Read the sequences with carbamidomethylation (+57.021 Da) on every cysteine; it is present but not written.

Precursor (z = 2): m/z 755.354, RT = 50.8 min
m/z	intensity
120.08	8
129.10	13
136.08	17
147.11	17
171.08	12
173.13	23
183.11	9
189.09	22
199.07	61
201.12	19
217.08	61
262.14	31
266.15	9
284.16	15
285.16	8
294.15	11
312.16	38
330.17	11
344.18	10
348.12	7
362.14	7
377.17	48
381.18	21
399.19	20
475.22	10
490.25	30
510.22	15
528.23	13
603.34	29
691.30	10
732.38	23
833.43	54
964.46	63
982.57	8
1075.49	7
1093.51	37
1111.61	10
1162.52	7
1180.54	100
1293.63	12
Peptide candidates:
- ESISEMTELIDDK (0.99)
Mods: none; Backbone bonds with an ion: 11 of 12; Protein match: Flagella biosynthesis regulatory protein FliZ (fliZ, A0A6L9JH51); Position in protein: 47-59; Species: Photorhabdus laumondii; Measured neutral mass: 1508.693 Da; Stretches of unproven order: E1-S2
Assigned peaks: 129.10: y1-H2O | 147.11: y1 | 173.13: SI-CO internal | 183.11: SI-H2O internal | 189.09: a2 | 199.07: b2-H2O | 201.12: SI internal | 217.08: b2 | 262.14: y2 | 312.16: b3-H2O | 330.17: b3 | 344.18: TEL internal | 348.12: SEM internal | 362.14: EMT internal | 377.17: y3 | 399.19: b4-H2O | 475.22: MTEL internal | 490.25: y4 | 528.23: b5-H2O | 603.34: y5 | 732.38: y6 | 833.43: y7 | 964.46: y8 | 1075.49: y9-H2O | 1093.51: y9 | 1180.54: y10 | 1293.63: y11

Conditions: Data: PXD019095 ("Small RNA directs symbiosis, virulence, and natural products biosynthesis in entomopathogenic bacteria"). The sample was obtained from Photorhabdus laumondii. The protease used was trypsin. Mass spectrometer used: Q Exactive.